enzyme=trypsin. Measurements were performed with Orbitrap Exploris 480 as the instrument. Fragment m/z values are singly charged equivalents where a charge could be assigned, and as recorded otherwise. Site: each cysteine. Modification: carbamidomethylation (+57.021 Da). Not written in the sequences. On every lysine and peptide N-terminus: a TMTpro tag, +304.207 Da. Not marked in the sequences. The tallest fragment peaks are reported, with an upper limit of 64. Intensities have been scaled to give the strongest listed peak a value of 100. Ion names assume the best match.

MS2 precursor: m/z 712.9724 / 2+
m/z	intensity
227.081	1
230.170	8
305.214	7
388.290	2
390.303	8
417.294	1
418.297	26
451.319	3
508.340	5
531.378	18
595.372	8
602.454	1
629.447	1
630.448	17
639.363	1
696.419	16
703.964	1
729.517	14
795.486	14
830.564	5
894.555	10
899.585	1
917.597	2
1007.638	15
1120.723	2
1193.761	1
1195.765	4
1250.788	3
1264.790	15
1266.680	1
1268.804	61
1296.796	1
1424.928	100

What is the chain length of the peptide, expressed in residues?
A total of 8 residues.

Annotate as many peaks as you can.
- tag ion, 305.214
- a_1, 390.303
- b_1, 418.297
- y_1, 451.319
- y_2, 508.340
- b_2, 531.378
- y_3, 595.372
- a_3, 602.454
- b_3, 630.448
- y_4, 696.419
- p-H2O 2+, 703.964
- b_4, 729.517
- y_5, 795.486
- b_5, 830.564
- y_6, 894.555
- b_6-H2O, 899.585
- b_6, 917.597
- y_7, 1007.638
- p, 1424.928

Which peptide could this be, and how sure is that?
IIVVTSGK (high)

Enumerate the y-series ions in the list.
y1, y2, y3, y4, y5, y6 and y7.

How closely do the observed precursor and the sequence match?
The calculated m/z is 712.9702, so the error is +3.0 ppm.